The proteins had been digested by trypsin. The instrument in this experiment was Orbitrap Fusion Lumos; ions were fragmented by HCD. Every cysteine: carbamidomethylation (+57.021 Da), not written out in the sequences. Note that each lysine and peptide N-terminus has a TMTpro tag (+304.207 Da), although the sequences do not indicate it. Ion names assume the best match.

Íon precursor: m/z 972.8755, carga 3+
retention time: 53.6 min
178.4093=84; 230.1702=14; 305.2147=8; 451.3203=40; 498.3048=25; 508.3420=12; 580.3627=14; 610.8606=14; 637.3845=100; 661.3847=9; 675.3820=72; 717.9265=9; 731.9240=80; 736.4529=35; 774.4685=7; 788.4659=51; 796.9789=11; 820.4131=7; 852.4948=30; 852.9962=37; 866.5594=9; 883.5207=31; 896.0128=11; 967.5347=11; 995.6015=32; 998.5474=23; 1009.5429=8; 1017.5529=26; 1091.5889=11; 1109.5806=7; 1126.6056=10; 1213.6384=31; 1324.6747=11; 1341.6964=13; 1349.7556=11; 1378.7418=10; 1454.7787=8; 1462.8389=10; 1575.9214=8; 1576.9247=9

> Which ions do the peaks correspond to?
  451.3203 y1
  580.3627 y2
  637.3845 y3
  736.4529 y4
  883.5207 y5
  998.5474 y6
  1126.6056 y7
  1213.6384 y8
  1341.6964 y9
  1454.7787 y10
  866.5594 b2
  995.6015 b3
  498.3048 b3²⁺
  610.8606 b5²⁺
  1349.7556 b6
  675.3820 b6²⁺
  1462.8389 b7
  731.9240 b7²⁺
  1575.9214 b8
  788.4659 b8²⁺
  852.4948 b9²⁺
  896.0128 b10²⁺
  1017.5529 b12²⁺
  1109.5806 y7-NH3
  1324.6747 y9-NH3
  305.2147 whole tag
  852.9962 b9²⁺ 13C
  1576.9247 b8 13C

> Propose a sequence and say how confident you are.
{"KEEPQELLQSQDFVGEK": "99%"}